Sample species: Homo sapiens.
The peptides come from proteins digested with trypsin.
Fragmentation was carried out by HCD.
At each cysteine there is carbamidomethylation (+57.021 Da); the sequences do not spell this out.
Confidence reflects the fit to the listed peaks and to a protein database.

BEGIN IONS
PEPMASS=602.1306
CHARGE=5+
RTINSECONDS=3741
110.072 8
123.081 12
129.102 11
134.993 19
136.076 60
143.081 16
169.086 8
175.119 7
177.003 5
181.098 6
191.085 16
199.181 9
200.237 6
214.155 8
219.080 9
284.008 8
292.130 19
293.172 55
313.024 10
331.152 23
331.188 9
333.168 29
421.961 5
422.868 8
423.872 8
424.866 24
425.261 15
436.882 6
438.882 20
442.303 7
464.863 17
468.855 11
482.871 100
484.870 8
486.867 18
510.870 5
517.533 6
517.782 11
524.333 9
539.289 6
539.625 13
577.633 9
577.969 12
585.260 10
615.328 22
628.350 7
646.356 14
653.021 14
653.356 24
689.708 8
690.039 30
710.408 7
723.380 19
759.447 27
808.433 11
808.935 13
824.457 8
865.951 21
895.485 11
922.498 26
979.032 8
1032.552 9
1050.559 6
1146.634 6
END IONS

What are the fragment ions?
- 175.119: y1
- 425.261: y3
- 524.333: y4
- 710.408: y5
- 824.457: y6
- 895.485: y7
- 1032.552: y8
- 723.380: y11(2+)
- 808.433: y13(2+)
- 539.289: y13(3+)
- 865.951: y14(2+)
- 577.633: y14(3+)
- 615.328: y15(3+)
- 979.032: y16(2+)
- 653.021: y16(3+)
- 219.080: b2
- 646.356: b6
- 759.447: b7
- 922.498: b8
- 1050.559: b9
- 628.350: b6-18
- 1146.634: b10-17
- 191.085: a2
- 442.303: internal-KSLL
- 110.072: imm. H
- 136.076: imm. Y
- 577.969: y14(3+) iso1
- 653.356: y16(3+) iso1
- 808.935: y13(2+) iso1

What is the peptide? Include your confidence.
SMVKSLLYQILDGIHYLHANWVLHR
ID confidence: very strong, 99%
Close rivals: none found

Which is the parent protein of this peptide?
Cyclin-dependent kinase 19 (CDK19, Q9BWU1), residues 126 to 150.

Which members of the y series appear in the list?
y1, y3, y4, y5, y6, y7, y8, y11, y13, y14, y15 and y16.